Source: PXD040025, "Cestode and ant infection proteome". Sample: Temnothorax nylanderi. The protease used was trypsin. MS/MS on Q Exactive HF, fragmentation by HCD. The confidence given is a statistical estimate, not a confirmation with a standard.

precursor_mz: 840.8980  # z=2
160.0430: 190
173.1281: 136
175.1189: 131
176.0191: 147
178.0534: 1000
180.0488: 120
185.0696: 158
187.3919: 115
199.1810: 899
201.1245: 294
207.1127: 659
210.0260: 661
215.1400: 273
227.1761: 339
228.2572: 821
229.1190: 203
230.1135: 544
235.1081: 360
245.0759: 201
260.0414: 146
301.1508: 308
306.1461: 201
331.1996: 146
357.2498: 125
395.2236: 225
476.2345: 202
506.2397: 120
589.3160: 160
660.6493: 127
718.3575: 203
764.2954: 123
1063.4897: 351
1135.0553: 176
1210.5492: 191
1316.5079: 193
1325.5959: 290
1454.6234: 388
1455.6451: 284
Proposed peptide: ILEDFSEEELDDVK
Confidence in the match: 0.99
PTMs: none
Calculated monoisotopic mass: 1679.7778 Da
Precursor error: +2.2 ppm
Explained intensity: 27%
Cleavages seen: 7 of 13
Measured neutral mass: 1679.781 Da
Residues whose order the peaks leave open: S6-E8, D11-K14
Annotated peaks: 199.1810 -> a2, 227.1761 -> b2, 476.2345 -> y4, 589.3160 -> y5, 718.3575 -> y6, 1063.4897 -> y9, 1210.5492 -> y10, 1325.5959 -> y11, 1454.6234 -> y12